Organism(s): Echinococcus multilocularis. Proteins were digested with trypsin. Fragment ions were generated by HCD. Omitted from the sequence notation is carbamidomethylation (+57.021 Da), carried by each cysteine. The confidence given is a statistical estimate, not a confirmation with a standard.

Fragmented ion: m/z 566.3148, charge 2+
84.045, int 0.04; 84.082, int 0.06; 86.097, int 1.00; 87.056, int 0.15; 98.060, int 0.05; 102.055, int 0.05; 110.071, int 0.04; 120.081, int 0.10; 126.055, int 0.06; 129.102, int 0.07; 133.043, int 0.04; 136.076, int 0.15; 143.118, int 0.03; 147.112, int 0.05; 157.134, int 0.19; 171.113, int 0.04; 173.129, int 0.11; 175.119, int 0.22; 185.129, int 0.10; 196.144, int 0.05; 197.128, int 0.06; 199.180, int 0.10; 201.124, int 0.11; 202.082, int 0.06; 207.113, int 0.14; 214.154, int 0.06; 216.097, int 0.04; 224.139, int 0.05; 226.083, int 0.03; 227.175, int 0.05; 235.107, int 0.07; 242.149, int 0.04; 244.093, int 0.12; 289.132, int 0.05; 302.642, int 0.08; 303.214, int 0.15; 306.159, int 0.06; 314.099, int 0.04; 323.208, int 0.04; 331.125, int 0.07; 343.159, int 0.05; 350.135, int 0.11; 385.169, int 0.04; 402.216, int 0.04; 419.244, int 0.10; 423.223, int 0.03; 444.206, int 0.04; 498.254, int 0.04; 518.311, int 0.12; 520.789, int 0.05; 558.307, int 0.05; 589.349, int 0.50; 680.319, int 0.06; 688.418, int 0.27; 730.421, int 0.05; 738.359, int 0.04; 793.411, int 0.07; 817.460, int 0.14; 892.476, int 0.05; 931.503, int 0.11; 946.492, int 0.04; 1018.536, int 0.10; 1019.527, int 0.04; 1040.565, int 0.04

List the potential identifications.
LSNEVAVLMR - 99%

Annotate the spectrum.
Imm-E-H2O 84.045, Imm-L/I 86.097, Imm-N 87.056, Imm-E 102.055, internal VA-CO 143.118, internal VA 171.113, a2 173.129, y1 175.119, b2 201.124, internal SN 202.082, internal NE-CO 216.097, internal NE-H2O 226.083, internal NE 244.093, y2-NH3 289.132, y2 306.159, internal SNE 331.125, internal NEV 343.159, y3-NH3 402.216, y3 419.244, b4 444.206, y4 518.311, y5 589.349, y6 688.418, y7 817.460, y8 931.503, y9 1018.536

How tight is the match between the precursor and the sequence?
The m/z should be 566.3132 in theory, so the error is +2.9 ppm.

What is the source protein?
Expressed protein (EmuJ_000990300, A0A068YFT6), residues 25 to 34.

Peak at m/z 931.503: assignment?
The peak at m/z 931.503 is the ion y8, which here means the last 8 residues (NEVAVLMR), charge 1+.

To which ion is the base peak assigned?
m/z 86.097 is identified as Imm-L/I, representing the immonium ion of leucine or isoleucine.